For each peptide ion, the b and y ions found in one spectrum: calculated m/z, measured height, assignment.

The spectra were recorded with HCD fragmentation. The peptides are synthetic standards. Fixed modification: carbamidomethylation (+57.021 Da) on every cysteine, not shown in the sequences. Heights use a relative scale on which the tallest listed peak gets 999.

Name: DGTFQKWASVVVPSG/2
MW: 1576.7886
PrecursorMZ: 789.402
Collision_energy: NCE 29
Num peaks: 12
260.124 999 y3
274.103 25 b3
359.193 90 y4
549.230 22 b5
610.309 52 b11 2+
677.325 31 b6
863.405 34 b7
934.442 69 b8
1021.474 62 b9
1120.542 108 b10
1219.611 130 b11
1318.679 142 b12

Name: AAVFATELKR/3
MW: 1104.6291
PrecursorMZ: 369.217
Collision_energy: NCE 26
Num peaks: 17
143.081 242 b2
175.119 77 y1
208.653 18 y3 2+
242.150 45 b3
273.174 6 y4 2+
303.214 39 y2
323.698 185 y5 2+
359.216 371 y6 2+
389.218 8 b4
416.298 97 y3
432.751 999 y7 2+
482.285 317 y8 2+
517.803 104 y9 2+
545.341 130 y4
646.388 378 y5
717.425 474 y6
864.494 158 y7

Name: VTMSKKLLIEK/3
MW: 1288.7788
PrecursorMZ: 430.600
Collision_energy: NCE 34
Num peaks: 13
147.113 999 y1
201.123 344 b2
276.155 416 y2
389.239 293 y3
436.302 105 y7 2+
479.818 451 y8 2+
502.324 280 y4
545.339 491 y9 2+
595.862 734 y10 2+
615.408 363 y5
743.503 471 y6
871.598 179 y7
958.630 523 y8